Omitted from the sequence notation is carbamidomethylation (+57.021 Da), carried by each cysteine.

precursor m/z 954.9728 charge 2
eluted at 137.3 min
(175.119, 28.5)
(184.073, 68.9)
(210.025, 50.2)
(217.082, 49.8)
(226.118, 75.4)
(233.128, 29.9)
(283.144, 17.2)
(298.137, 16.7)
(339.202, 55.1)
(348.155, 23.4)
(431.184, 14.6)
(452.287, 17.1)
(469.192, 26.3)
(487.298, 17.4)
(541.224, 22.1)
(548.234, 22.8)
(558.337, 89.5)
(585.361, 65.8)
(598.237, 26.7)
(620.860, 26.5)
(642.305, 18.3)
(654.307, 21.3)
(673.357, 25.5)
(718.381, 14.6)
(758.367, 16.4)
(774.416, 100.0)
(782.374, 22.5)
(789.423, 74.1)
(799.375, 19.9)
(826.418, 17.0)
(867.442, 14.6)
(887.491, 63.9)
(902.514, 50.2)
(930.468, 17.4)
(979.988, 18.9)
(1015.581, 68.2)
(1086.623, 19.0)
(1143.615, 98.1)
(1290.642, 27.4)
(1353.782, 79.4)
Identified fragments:
y8: 774.416
y12: 1143.615
y6: 558.337
y9: 887.491
y1: 175.119
y7: 673.357
internal PYS: 348.155
b5: 548.234
y5: 487.298
Hits:
1. APYSEAFGAQLTDAAAAVR: 90%
Monoisotopic mass: 1907.9377 Da; Precursor error: -3.5 ppm; Explained intensity: 31%; Cleavages seen: 8 of 18; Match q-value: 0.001; Species: Salmo salar; Observed mass: 1907.931 Da; Residues the ladder does not order: A1-E5, A6-F7, G8-Q10, A15-V18

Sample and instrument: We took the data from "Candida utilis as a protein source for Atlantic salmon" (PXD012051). The sample comes from Salmo salar. Recorded for this sample: material: blood plasma. Proteins were subjected to digestion with trypsin. The instrument used was Q Exactive.